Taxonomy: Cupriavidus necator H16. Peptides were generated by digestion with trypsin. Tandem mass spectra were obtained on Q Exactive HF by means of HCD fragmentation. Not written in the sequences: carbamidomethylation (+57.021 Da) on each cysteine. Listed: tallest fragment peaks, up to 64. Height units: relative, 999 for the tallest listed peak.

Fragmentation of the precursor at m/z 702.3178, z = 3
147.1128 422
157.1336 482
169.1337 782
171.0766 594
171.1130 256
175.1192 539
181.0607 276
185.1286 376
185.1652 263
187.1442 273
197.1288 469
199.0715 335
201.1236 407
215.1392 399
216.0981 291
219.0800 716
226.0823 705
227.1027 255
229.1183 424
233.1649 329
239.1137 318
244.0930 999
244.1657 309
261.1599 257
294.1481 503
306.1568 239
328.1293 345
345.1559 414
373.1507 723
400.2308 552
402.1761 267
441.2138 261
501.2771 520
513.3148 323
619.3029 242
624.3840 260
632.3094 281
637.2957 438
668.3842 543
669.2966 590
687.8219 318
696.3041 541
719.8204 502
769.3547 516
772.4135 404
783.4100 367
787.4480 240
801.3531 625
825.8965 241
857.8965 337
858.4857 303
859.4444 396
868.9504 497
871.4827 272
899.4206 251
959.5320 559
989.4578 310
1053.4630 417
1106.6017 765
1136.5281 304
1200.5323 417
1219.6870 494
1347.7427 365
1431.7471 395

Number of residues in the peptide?
Number of residues: 16.

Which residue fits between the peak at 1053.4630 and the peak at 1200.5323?
Observed difference: 147.0693. Matching residue: phenylalanine (F). Residue mass: 147.0684.

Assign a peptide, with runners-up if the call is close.
ENFLYTHFDEICEIM[Oxidation]K (0.99)

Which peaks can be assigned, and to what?
| m/z | ion |
|---|---|
| 147.11 | y1 |
| 294.15 | y2 |
| 696.30 | y5 |
| 1053.46 | y8 |
| 1200.53 | y9 |
| 669.30 | y10(2+) |
| 719.82 | y11(2+) |
| 801.35 | y12(2+) |
| 857.90 | y13(2+) |
| 244.09 | b2 |
| 632.31 | y5-64 |
| 989.46 | y8-64 |
| 1136.53 | y9-64 |
| 637.30 | y10-64(2+) |
| 687.82 | y11-64(2+) |
| 769.35 | y12-64(2+) |
| 825.90 | y13-64(2+) |
| 226.08 | b2-18 |
| 373.15 | b3-18 |
| 216.10 | a2 |
| 402.18 | int. YTH |

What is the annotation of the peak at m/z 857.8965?
It is y13(2+) at m/z 857.8965: the last 13 residues (LYTHFDEICEIMK), charge 2+.

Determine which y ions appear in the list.
y1, y2, y5, y8, y9, y10, y11, y12 and y13.